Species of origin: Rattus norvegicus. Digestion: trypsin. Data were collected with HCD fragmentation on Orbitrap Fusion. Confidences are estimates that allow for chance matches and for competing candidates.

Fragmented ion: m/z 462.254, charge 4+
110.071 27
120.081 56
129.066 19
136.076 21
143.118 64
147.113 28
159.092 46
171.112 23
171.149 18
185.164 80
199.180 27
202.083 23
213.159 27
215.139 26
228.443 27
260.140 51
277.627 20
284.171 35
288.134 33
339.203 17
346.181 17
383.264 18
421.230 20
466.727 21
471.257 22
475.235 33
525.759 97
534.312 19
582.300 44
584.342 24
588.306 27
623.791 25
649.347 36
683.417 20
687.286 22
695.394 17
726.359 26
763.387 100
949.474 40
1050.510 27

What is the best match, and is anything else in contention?
VLGISNVITWNDIHHK 99%

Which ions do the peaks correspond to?
110.07	immonium H
143.12	int(LG-CO)
147.11	y1+
159.09	immonium W
171.11	int(LG)
185.16	a2+
202.08	int(SN)
213.16	b2+
215.14	int(IT)
260.14	int(TW-CO)
284.17	y2+
288.13	int(TW)
383.26	b4+
421.23	y3+
466.73	y7-NH3++
475.24	y7++
525.76	y8++
534.31	y4+
582.30	y9++
584.34	b6+
649.35	y5+
683.42	b7+
763.39	y6+
949.47	y7+
1050.51	y8+

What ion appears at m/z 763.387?
The peak at m/z 763.387 comes from y6+, that is, the last 6 residues (NDIHHK), charge 1+.

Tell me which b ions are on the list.
b2, b4, b6 and b7.